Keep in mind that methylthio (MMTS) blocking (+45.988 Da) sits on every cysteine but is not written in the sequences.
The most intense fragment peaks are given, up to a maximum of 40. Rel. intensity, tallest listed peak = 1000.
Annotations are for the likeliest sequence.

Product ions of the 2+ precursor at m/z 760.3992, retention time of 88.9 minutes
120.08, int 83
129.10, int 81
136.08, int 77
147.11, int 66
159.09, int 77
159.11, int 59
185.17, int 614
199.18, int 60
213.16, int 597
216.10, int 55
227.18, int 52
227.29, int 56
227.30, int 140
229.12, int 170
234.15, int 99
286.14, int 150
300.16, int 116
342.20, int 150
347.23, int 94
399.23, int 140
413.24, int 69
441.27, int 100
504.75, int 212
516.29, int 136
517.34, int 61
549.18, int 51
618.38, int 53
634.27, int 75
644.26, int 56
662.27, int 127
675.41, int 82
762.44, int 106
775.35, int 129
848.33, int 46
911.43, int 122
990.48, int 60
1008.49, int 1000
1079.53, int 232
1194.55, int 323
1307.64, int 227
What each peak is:
| m/z | ion |
|---|---|
| 147.11 | y1+ +K |
| 234.15 | y2+ +S |
| 347.23 | y3+ +I |
| 517.34 | y5+ +GI |
| 618.38 | y6+ +T |
| 675.41 | y7+ +G |
| 762.44 | y8+ +S |
| 911.43 | y9+ +C |
| 1008.49 | y10+ +P |
| 504.75 | y10++ |
| 1079.53 | y11+ +A |
| 1194.55 | y12+ +D |
| 1307.64 | y13+ +L |
| 213.16 | b2+ +VL |
| 441.27 | b4+ +LD |
| 129.10 | y1-H2O+ |
| 990.48 | y10-H2O+ |
| 185.17 | a2+ |
| 199.18 | int LL-CO |
| 216.10 | int GTG |
| 227.18 | int LL |
| 229.12 | int LD |
| 300.16 | int LDA |
| 342.20 | int LLD |
| 413.24 | int LLDA |
| 549.18 | int PCSGTG |
Matches: {"VLLDAPCSGTGIISK": "99%"}
Modified residues: only the fixed ones; Theoretical neutral mass: 1518.7786 Da; Intensity explained: 78%; Bonds covered: 12 of 14

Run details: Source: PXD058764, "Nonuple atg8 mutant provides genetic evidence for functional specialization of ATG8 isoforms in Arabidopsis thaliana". Species sampled: Arabidopsis thaliana. The sample: strain: Col-0; material: seedlings, 7-day-old; extract: streptavidin pull-down of biotinylated proteins, on-bead trypsin digest. Proteins were proteolysed with trypsin. How were the spectra acquired? On Orbitrap Exploris 480, using HCD.